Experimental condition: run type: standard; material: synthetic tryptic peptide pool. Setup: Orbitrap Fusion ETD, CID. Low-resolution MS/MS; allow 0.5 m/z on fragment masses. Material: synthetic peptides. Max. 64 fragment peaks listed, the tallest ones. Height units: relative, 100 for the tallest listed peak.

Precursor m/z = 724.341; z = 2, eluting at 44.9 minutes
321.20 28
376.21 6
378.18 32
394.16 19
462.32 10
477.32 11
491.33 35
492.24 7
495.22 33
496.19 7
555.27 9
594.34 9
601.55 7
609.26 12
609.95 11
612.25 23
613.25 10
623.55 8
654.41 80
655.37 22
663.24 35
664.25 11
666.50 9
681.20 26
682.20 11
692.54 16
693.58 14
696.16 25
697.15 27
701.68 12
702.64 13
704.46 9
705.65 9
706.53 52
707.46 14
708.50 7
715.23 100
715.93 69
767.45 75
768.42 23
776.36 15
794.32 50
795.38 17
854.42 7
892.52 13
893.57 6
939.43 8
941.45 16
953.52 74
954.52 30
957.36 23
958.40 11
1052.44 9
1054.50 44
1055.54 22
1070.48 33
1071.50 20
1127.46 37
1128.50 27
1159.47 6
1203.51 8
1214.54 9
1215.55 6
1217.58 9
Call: DDYTWLYIGSSK 99%
Modified residues: none; Monoisotopic mass: 1446.6667 Da; Explained intensity: 70%; Bonds covered: 9 of 11; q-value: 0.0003; Precursor neutral mass: 1446.667 Da; Termini: one end was not made by the enzyme
Fragment ions:
321.20 28 y3
376.21 6 b3-H2O
378.18 32 y4
394.16 19 b3
462.32 10 ?
477.32 11 ?
491.33 35 y5
492.24 7 y5 isotope
495.22 33 b4
496.19 7 b4 isotope
555.27 9 ?
594.34 9 ?
601.55 7 ?
609.26 12 y10^2+
609.95 11 ?
612.25 23 ?
613.25 10 ?
623.55 8 ?
654.41 80 y6
655.37 22 y6 isotope
663.24 35 b5-H2O
664.25 11 b5-H2O isotope
666.50 9 ?
681.20 26 b5
682.20 11 b5 isotope
692.54 16 ?
693.58 14 ?
696.16 25 ?
697.15 27 ?
701.68 12 ?
702.64 13 ?
704.46 9 ?
705.65 9 ?
706.53 52 ?
707.46 14 ?
708.50 7 ?
715.23 100 p-H2O^2+
715.93 69 ?
767.45 75 y7
768.42 23 y7 isotope
776.36 15 b6-H2O
794.32 50 b6
795.38 17 b6 isotope
854.42 7 ?
892.52 13 ?
893.57 6 ?
939.43 8 b7-H2O
941.45 16 ?
953.52 74 y8
954.52 30 y8 isotope
957.36 23 b7
958.40 11 b7 isotope
1052.44 9 b8-H2O
1054.50 44 y9
1055.54 22 y9 isotope
1070.48 33 b8
1071.50 20 b8 isotope
1127.46 37 b9
1128.50 27 b9 isotope
1159.47 6 ?
1203.51 8 ?
1214.54 9 b10
1215.55 6 b10 isotope
1217.58 9 y10